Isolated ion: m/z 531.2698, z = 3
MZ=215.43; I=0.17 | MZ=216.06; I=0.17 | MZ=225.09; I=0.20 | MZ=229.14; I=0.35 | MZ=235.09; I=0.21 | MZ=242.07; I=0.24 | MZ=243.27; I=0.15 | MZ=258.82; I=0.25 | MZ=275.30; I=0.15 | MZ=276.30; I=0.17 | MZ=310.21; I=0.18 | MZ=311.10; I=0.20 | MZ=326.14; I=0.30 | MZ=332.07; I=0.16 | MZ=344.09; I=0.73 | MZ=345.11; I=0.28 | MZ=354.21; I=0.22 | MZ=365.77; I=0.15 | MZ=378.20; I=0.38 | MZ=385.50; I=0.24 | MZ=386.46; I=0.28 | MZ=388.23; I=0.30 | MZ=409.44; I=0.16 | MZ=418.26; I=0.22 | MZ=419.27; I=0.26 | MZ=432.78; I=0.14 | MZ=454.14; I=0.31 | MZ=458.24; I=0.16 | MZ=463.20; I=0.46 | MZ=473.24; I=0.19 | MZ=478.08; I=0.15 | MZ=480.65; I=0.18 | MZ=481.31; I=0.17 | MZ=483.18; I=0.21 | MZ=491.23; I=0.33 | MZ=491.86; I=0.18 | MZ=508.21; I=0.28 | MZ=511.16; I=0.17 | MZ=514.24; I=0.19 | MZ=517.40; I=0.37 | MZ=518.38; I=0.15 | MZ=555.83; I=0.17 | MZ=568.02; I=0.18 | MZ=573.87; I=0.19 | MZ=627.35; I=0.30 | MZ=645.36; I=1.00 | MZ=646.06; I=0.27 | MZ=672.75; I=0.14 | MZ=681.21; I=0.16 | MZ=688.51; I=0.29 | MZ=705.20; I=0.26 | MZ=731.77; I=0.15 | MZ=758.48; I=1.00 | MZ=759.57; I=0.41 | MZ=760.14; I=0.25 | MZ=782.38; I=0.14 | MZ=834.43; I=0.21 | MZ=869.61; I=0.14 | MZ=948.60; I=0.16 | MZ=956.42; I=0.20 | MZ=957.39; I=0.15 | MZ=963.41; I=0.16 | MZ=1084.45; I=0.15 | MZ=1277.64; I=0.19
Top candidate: LDDFQSQLQELQK (prob. 99%)
Modifications: none
Elemental formula: C69H110N18O25
Monoisotopic mass: 1590.7890 Da
Share of listed intensity explained: 39%
Bonds covered: 8 of 12
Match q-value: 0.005
Protein match: 65-kDa microtubule-associated protein 1 (MAP65-1, Q9FLP0)
Order taken from the database: L1-D2, Q5-Q7, Q12-K13
What each peak is: 275.30: y2+, 388.23: y3+, 517.40: y4+, 645.36: y5+, 758.48: y6+, 229.14: b2+, 344.09: b3+, 491.23: b4+, 834.43: b7+, 627.35: y5-H2O+, 326.14: b3-H2O+, 473.24: b4-H2O+, 463.20: a4+, 518.38: y4+ isotope, 759.57: y6+ isotope

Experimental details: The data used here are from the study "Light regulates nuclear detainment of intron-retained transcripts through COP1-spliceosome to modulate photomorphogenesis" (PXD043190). The sample under study is from Arabidopsis thaliana. Recorded for this sample: genotype: DCS5 overexpression (YFP tag); treatment: immunoprecipitation bait DCS5 (YFP tag). Digest: trypsin. Tandem mass spectra were obtained on Orbitrap Fusion by means of HCD fragmentation. The fragment scans are low resolution (about ±0.5 m/z).